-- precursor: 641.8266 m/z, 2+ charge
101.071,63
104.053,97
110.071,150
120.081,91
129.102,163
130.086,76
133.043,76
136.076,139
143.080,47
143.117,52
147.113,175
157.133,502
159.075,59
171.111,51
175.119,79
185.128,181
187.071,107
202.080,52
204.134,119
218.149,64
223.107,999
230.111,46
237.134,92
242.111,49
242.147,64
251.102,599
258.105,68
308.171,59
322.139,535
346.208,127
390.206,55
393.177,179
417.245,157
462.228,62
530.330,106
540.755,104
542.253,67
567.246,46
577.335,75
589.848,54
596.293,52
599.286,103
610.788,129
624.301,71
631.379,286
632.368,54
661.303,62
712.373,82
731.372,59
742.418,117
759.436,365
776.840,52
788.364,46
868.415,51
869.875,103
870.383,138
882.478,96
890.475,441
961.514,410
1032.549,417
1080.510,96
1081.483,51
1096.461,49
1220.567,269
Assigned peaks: 101.071 [immonium Q]; 104.053 [immonium M]; 129.102 [y1-H2O]; 130.086 [y1-NH3]; 136.076 [immonium Y]; 143.080 [int AA]; 147.113 [y1]; 157.133 [int IA-CO]; 185.128 [int IA]; 218.149 [y2]; 223.107 [a2]; 230.111 [int QT]; 251.102 [b2]; 322.139 [b3]; 346.208 [y4]; 393.177 [b4]; 417.245 [y5]; 530.330 [y6]; 631.379 [y7]; 759.436 [y8]; 890.475 [y9]; 961.514 [y10]; 1032.549 [y11]
Assignment: SYAAMQTIAGAAK
Confidence in the match: confident
Chemical formula: C55H91N15O18S; Theoretical neutral mass: 1281.6387 Da; Precursor error: -0.1 ppm; Explained intensity: 65%; Neutral mass: 1281.639 Da; Residues whose order the peaks leave open: S1-Y2, G10-A11

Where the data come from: FASP (pure cultures, matrix 1) or S-Trap (matrices 2, 3) lysis and tryptic digestion, C18 desalting; peptides mixed at defined ratios; 1 µg on 75 cm C18 nanoLC, 140 min gradient, Orbitrap Exploris 480 DDA top15. The protease used was trypsin. Fragmentation: HCD; instrument: Orbitrap Exploris 480.